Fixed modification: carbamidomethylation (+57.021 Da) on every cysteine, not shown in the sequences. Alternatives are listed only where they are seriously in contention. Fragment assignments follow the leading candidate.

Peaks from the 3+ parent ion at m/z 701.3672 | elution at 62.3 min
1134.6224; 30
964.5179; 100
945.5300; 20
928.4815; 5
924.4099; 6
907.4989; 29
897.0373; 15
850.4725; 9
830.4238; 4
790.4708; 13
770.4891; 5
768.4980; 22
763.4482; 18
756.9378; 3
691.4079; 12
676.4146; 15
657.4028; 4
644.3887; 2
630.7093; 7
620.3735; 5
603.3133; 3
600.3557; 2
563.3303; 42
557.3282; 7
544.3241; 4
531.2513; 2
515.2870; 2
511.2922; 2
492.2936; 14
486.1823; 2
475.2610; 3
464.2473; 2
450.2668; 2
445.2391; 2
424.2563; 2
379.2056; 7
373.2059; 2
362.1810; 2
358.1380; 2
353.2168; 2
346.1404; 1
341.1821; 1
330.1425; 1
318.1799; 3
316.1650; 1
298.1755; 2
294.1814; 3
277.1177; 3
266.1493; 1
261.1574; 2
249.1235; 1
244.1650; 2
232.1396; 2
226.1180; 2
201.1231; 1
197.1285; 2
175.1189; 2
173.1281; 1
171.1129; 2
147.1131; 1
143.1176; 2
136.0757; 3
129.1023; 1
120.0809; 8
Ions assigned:
* 175.1189 = y1 +R
* 232.1396 = y2 +G
* 379.2056 = y3 +F
* 492.2936 = y4 +L
* 563.3303 = y5 +A
* 676.4146 = y6 +I
* 763.4482 = y7 +S
* 850.4725 = y8 +S
* 907.4989 = y9 +G
* 964.5179 = y10 +G
* 1134.6224 = y12 +GL
* 171.1129 = b2 +GL
* 318.1799 = b3 +F
* 362.1810 = y3-17
* 475.2610 = y4-17
* 143.1176 = a2
* 173.1281 = int. SI-28
* 201.1231 = int. SI
* 249.1235 = int. FE-28
* 261.1574 = int. LF
* 277.1177 = int. FE
* 120.0809 = imm(F)
* 136.0757 = imm(Y)
What it could be:
1. GLFESITGYGLGGSSIALFGR - confident, 99%
Modifications: none
Elemental formula: C96H148N24O29
Calculated mass: 2101.0844 Da
Explained intensity: 62%
Bonds covered: 13 of 20
Residues the ladder does not order: G1-L2, E4-Y9, G10-L11

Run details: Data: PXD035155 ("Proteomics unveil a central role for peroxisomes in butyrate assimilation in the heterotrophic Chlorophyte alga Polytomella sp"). Sample organism: Polytomella sp. SAG 198.80. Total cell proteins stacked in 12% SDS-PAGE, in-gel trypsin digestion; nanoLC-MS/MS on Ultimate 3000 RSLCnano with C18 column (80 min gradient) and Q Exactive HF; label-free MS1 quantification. Recorded for this sample: strain: SAG 198.80; material: cells; medium: HBP medium with butyrate (1 gC/L); time: exponential growth phase. The protein sample was treated with trypsin for digestion. Note that the instrument was Q Exactive HF.